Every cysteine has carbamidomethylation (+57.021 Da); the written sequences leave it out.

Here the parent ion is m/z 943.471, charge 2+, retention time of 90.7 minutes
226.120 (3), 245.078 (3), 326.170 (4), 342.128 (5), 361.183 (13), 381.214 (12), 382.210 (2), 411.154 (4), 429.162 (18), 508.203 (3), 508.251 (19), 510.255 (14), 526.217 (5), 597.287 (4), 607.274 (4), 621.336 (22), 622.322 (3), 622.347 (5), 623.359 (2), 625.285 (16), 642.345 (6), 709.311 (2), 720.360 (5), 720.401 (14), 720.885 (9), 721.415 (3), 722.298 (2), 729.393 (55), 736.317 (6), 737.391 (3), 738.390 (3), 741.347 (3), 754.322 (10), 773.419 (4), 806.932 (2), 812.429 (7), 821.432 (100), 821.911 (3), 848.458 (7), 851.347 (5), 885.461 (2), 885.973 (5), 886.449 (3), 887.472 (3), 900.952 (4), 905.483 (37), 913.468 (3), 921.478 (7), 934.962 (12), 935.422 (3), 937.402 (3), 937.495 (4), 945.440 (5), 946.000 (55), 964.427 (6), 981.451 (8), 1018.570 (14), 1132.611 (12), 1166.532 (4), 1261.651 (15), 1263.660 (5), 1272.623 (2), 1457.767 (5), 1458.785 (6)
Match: DEPSPVENLGQVLFGER
Match probability: 0.99
Chemical formula: C82H128N22O29
Calculated mass: 1884.9218 Da
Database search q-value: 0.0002
Termini: one end was not made by the enzyme
Assignments: {"361.183": "y3", "508.251": "y4", "621.336": "y5", "720.401": "y6", "848.458": "y7", "905.483": "y8", "1018.570": "y9", "1132.611": "y10", "1261.651": "y11", "1457.767": "y13", "729.393": "y13 2+", "821.432": "y15 2+", "245.078": "b2", "342.128": "b3", "429.162": "b4", "526.217": "b5", "625.285": "b6", "754.322": "b7", "981.451": "b9", "1166.532": "b11", "887.472": "y8-H2O", "622.322": "y11-H2O 2+", "720.885": "y13-NH3 2+", "812.429": "y15-H2O 2+", "411.154": "b4-H2O", "508.203": "b5-H2O", "607.274": "b6-H2O", "736.317": "b7-H2O", "851.347": "b8-NH3", "964.427": "b9-NH3", "597.287": "a6", "934.962": "precursor-NH3 2+", "326.170": "int(PVE)", "381.214": "int(PSPV)", "510.255": "int(PSPVE)"}

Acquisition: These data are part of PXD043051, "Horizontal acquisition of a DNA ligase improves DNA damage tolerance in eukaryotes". Organism(s): Adineta vaga. Sample conditions: material: whole animal soluble protein extract. The digesting enzyme was trypsin. What were the spectra measured on? timsTOF Pro.